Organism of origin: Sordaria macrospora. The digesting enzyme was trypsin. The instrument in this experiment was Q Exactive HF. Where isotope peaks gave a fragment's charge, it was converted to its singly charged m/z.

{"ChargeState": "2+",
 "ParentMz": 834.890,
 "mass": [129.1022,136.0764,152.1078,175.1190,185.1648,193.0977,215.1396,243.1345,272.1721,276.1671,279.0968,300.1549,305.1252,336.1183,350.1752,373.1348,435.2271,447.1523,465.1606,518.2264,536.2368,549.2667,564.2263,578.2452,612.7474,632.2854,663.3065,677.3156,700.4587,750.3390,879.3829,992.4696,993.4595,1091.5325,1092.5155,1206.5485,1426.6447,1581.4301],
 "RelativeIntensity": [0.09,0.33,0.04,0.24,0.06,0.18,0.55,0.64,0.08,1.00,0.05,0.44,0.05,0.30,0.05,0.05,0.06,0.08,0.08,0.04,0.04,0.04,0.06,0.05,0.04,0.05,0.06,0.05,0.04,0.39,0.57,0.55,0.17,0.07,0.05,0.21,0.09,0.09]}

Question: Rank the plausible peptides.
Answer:
- LEGYDVIESNASDTR [0.99]

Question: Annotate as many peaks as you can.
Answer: 136.08: immonium Y, 175.12: y1, 215.14: a2, 243.13: b2, 276.17: y2, 279.10: internal-YD, 300.15: b3, 336.12: internal-GYD, 465.16: internal-EGYD, 549.27: y5, 578.25: b5, 663.31: y6, 677.32: b6, 750.34: y7, 879.38: y8, 992.47: y9, 1091.53: y10, 1426.64: y13

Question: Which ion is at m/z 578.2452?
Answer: The identity of the m/z 578.2452 peak is b5: the first 5 residues (LEGYD), charge 1+.

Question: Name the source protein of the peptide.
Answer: Replication factor C subunit 1 (SMACR_06758, A0A8S8ZRS9), residues 551 to 565.

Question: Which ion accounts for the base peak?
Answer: Peak m/z 276.1671 -> y2: the last 2 residues (TR), charge 1+.